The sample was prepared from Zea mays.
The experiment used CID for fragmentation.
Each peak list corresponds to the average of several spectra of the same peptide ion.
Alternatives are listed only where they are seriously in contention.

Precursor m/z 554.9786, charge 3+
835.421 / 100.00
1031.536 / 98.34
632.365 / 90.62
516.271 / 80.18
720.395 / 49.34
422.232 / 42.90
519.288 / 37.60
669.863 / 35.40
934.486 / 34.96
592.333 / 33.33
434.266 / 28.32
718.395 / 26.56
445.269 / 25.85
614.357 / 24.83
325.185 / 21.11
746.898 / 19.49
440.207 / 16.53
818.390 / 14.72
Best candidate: GLGPPPIPVDQFGLQK
Conf.: near certain
Other contenders: none
Modifications: none
Formula: C78H123N19O21
Calculated mass: 1661.9141 Da
Backbone bonds with an ion: 11 of 15
Fragment matches:
* 835.42 = y7+
* 1031.54 = y9+
* 632.37 = b7+
* 516.27 = y9++
* 720.40 = y6+
* 422.23 = b5+
* 519.29 = b6+
* 669.86 = y12++
* 934.49 = y8+
* 592.33 = y5+
* 718.40 = y13++
* 445.27 = y4+
* 614.36 = b7-H2O+
* 325.19 = b4+
* 746.90 = y14++
* 440.21 = internal-PVDQ
* 818.39 = y7-NH3+